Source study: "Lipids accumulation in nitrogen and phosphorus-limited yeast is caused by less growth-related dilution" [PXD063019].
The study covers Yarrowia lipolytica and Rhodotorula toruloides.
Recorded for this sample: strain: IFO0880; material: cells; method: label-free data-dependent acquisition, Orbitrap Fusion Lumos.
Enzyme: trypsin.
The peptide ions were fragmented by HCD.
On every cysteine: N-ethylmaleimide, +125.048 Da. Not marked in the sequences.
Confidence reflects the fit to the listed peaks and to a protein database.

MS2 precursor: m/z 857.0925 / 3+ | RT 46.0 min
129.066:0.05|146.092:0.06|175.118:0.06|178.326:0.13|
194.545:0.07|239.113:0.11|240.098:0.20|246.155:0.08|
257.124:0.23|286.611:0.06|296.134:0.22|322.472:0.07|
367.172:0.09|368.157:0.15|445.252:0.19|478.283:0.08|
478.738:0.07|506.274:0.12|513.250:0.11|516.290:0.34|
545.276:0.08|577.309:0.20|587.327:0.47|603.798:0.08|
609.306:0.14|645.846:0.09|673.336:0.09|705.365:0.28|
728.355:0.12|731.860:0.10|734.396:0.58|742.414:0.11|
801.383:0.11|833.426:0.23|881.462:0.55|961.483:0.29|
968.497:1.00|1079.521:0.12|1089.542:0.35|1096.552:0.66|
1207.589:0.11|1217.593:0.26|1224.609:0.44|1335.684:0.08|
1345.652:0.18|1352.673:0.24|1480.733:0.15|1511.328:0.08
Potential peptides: {"GTHPLAQQQQQQQQSFFAAAQAR": "99%"}
Modifications: none
Chemical formula: C110H169N37O35
Calculated monoisotopic mass: 2568.2582 Da
Matched intensity: 85%
Cleavages seen: 18 of 22
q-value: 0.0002
Species: Rhodotorula toruloides
Peak labels: 175.118 is y1, 246.155 is y2, 445.252 is y4, 516.290 is y5, 587.327 is y6, 734.396 is y7, 881.462 is y8, 968.497 is y9, 1096.552 is y10, 1224.609 is y11, 1352.673 is y12, 1480.733 is y13, 296.134 is b3, 506.274 is b5, 577.309 is b6, 705.365 is b7, 833.426 is b8, 961.483 is b9, 1089.542 is b10, 545.276 is b10^2, 1217.593 is b11, 609.306 is b11^2, 1345.652 is b12, 673.336 is b12^2, 801.383 is b14^2, 1079.521 is y10-NH3, 1207.589 is y11-NH3, 603.798 is y11-H2O^2, 731.860 is y13-H2O^2, 728.355 is b13-H2O^2, 239.113 is internal-TH, 257.124 is internal-QQ